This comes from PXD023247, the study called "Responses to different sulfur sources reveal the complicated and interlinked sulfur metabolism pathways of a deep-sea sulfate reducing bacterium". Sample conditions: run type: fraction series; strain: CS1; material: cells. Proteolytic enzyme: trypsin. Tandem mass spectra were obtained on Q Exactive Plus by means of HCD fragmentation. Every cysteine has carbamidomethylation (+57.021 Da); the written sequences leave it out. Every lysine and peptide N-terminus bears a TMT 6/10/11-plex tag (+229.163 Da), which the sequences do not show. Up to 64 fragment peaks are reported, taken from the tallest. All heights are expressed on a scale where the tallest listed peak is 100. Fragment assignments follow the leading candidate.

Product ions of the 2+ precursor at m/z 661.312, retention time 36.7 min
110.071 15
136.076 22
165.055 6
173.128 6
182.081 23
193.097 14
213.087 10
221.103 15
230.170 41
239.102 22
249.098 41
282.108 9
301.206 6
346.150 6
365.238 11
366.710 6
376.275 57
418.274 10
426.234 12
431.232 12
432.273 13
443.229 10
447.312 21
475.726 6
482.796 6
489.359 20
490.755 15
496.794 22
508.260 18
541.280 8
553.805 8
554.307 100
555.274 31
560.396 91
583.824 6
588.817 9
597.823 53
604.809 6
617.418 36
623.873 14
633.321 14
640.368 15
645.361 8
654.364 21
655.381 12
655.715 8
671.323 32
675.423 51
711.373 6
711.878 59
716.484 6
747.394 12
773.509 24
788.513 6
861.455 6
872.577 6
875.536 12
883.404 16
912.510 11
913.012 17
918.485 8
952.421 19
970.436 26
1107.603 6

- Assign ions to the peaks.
  182.08 y1 +Y, 239.10 y2 +G, 508.26 b2 +YD, 671.32 b3 +Y, 883.40 b5 +PD, 970.44 b6 +S, 952.42 b6-H2O, 365.24 a1, 136.08 immonium Y, 230.17 cleaved tag

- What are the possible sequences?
  YDYPDSIGY 99%

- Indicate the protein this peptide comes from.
  glycine dehydrogenase (aminomethyl-transferring) (E8L03_06065, A0ABX6NFY4), residues 310 to 318; the same sequence is also encoded elsewhere (other genes: 1).

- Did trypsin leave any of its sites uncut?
  None.